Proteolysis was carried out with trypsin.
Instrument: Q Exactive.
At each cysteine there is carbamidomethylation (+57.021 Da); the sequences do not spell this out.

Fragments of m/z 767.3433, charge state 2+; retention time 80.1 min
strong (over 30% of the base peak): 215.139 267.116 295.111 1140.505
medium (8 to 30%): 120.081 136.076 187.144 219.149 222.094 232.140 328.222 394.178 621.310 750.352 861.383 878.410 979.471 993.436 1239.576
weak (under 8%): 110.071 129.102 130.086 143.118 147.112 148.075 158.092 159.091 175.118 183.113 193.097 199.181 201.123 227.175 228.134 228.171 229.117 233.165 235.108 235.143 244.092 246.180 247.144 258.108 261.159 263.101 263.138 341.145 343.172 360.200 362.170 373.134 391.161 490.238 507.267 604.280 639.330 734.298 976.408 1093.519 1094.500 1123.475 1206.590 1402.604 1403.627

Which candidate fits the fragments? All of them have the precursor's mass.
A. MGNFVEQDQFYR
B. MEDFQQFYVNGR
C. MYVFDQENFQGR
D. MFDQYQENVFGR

Candidate C: MYVFDQENFQGR. Matched b and y ions by option: 1 for A, 2 for B, 12 for C and 2 for D.

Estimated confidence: firm, 99%
Assigned peaks:
120.081,Imm-F
136.076,Imm-Y
158.092,y1-NH3
175.118,y1
219.149,internal-VF-CO
232.140,y2
235.108,internal-FD-CO
235.143,internal-YV-CO
244.092,internal-DQ
247.144,internal-VF
258.108,internal-QE
263.101,internal-FD
263.138,internal-YV
267.116,a2
295.111,b2
343.172,y3-NH3
360.200,y3
362.170,internal-VFD
373.134,internal-DQE
391.161,internal-FDQ
394.178,b3
490.238,y4-NH3
507.267,y4
604.280,y5-NH3
621.310,y5
750.352,y6
861.383,y7-NH3
878.410,y7
976.408,y8-NH3
993.436,y8
1123.475,y9-NH3
1140.505,y9
1239.576,y10